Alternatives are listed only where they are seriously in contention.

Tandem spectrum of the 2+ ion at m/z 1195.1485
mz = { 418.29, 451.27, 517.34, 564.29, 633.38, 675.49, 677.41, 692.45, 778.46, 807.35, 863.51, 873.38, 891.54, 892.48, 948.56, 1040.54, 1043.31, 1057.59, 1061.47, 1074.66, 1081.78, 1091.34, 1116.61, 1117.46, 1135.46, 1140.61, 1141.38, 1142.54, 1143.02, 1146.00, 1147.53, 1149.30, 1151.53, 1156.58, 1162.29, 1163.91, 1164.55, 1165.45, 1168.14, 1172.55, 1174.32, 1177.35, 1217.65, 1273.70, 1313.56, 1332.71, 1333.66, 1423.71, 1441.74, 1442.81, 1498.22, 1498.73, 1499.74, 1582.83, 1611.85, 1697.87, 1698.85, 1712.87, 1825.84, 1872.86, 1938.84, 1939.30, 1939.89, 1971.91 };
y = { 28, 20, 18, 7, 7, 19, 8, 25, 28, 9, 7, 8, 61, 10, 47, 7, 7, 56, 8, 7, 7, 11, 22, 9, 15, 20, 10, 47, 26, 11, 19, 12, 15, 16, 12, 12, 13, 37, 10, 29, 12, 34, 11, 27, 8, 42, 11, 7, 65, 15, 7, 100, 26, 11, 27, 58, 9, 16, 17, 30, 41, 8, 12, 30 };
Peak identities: y1 +K(tmtpro) 451.27, y2 +I 564.29, y3 +Q 692.45, y4 +D 807.35, y6 +SY 1057.59, y7 +D 1172.55, y8 +T 1273.70, y10 +PA 1441.74, y11 +G 1498.73, y12 +L 1611.85, y13 +T 1712.87, y14 +C(cam) 1872.86, y15 +V 1971.91, b1 +(tmtpro)-I 418.29, b2 +V 517.34, b3 +C(cam) 677.41, b4 +T 778.46, b5 +L 891.54, b6 +G 948.56, b8 +PA 1116.61, b9 +T 1217.65, b10 +D 1332.71, b12 +SY 1582.83, b13 +D 1697.87, b14 +Q 1825.84, b15 +I 1938.84, y3-NH3 675.49, y6-NH3 1040.54, y10-H2O 1423.71, b5-H2O 873.38, a5 863.51, b5 iso1 892.48, b8 iso1 1117.46, b10 iso1 1333.66, y10 iso1 1442.81, y11 iso1 1499.74, b13 iso1 1698.85
Assignment: (tmtpro)-IVC(cam)TLGPATDSYDQIK(tmtpro) (confidence 0.99)
Modifications: a TMTpro tag on the N-terminus, carbamidomethylation on C3 and a TMTpro tag on K16
Molecular formula: C93[13C]14H175N21[15N]4O33S
Mass error: -1.3 ppm
Matched intensity: 70%
Bonds covered: 13 of 15
Protein match: Pyruvate kinase (KY5_1972c, A0A291Q5B4)
Protein positions: 6-21
Species: Streptomyces formicae

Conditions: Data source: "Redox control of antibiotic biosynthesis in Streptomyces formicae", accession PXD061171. Species: Streptomyces formicae. Recorded for this sample: material: whole-cell biomass; medium: SFM agar; time: 5 days growth. Proteins were subjected to digestion with trypsin. Instrument: Orbitrap Eclipse (fragmentation by CID). Expect fragment mass errors of up to 0.5 m/z.